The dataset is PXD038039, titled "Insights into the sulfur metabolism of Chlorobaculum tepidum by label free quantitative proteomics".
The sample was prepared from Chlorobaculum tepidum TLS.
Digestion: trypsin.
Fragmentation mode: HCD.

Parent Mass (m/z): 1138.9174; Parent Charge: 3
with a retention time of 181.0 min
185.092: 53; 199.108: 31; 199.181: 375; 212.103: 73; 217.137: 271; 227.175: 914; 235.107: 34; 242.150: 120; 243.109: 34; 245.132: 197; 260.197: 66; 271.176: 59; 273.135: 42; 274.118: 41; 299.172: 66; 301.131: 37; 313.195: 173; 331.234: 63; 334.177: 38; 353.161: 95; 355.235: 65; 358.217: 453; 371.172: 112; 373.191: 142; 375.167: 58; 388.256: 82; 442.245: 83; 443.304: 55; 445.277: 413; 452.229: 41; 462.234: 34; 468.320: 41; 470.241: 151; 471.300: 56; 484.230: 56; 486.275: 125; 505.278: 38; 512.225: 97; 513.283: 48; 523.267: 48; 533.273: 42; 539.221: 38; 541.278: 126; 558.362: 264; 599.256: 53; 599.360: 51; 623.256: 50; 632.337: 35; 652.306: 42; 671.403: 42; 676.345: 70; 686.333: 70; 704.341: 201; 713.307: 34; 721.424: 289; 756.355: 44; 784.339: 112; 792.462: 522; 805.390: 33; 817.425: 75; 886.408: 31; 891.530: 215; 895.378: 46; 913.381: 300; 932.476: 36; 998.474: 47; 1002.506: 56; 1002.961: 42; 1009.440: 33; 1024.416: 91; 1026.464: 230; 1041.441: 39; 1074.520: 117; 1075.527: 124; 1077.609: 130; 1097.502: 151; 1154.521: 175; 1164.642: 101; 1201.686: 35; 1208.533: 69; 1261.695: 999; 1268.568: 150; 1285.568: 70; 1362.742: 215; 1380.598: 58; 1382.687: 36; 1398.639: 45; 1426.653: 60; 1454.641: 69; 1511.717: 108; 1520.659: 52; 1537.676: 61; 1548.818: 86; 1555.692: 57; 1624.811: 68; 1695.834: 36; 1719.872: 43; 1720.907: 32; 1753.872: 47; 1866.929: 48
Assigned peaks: y_2 +LK = 260.197; y_3 +A = 331.234; y_4 +G = 388.256; y_5 +G = 445.277; y_6 +I = 558.362; y_7 +Y = 721.424; y_8 +A = 792.462; y_9 +V = 891.530; y_10 +W = 1077.609; y_11 +S = 1164.642; y_12 +P = 1261.695; y_13 +T = 1362.742; y_14 +W = 1548.818; y_16 +GN = 1719.872; b_2 +IL = 227.175; b_3 +M = 358.217; b_4 +I = 471.300; b_5 +Q = 599.360; b_13 = 1382.687; b_15 +EI = 1624.811; b_18 +AGN = 1866.929; a_2 = 199.181; a_4 = 443.304; internal-PS = 185.092; internal-TP = 199.108; internal-PN = 212.103; internal-LM-CO = 217.137; internal-AY = 235.107; internal-IQ = 242.150; internal-AGN = 243.109; internal-LM = 245.132; internal-YH-CO = 273.135; internal-SW = 274.118; internal-IGGA = 299.172; internal-YH = 301.131; internal-VAY = 334.177; internal-PSW-H2O = 353.161; internal-PSW = 371.172; internal-MIQ = 373.191; internal-PNY = 375.167; internal-MIQP = 470.241; internal-LMIQ = 486.275; internal-PNYH = 512.225; internal-PSWVA = 541.278; internal-PNYHS = 599.256; internal-PSWVAY = 704.341
Candidates, best first: {"ILMIQPNYHSGGAEIAGNWTPSWVAYIGGALK": "near certain"}
Modified residues: none; Elemental formula: C158H236N40O43S; Monoisotopic mass: 3413.7231 Da; Precursor mass error: +2.1 ppm; Intensity explained: 67%; Protein match: Magnesium-protoporphyrin IX monomethyl ester oxidative cyclase, 66 kDa subunit (bchE, H2VFK1); Position in protein: 3-34; Residues the ladder does not order: P6-A13, E14-I15, G17-N18, L31-K32